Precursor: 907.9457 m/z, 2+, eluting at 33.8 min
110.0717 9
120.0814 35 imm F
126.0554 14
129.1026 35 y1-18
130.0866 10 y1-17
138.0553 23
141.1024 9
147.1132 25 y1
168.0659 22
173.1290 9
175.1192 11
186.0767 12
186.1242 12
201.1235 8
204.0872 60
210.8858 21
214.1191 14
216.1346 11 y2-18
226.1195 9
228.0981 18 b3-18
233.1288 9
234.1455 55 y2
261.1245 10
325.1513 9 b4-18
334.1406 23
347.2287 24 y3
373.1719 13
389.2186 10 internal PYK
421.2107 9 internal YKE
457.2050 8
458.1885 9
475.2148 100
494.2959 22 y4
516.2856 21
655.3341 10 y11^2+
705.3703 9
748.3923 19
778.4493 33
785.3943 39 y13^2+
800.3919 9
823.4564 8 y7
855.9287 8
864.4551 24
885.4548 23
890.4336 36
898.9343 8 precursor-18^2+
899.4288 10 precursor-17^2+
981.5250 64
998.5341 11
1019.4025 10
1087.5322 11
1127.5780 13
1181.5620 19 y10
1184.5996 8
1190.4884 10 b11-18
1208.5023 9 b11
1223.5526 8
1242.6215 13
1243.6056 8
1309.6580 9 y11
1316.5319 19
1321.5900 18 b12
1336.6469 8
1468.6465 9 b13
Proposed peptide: GSTPYKENDESIFISK (high, 99%)
Modified residues: none
Calculated mass: 1813.8734 Da
Precursor mass error: +1.9 ppm
Backbone bonds with an ion: 9 of 15
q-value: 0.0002
Source protein: Protein scribble homolog (LOC116293185, A0A6P8HJ82)
Residues: 696-711
Neutral mass: 1813.877 Da

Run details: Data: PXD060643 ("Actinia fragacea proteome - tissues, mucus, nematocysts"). The biological source of the sample is Actinia fragacea. Conditions of this sample: extract: SDT buffer protein extract, trypsin digest. For digestion, trypsin was used. Data were collected with HCD fragmentation on Q Exactive HF.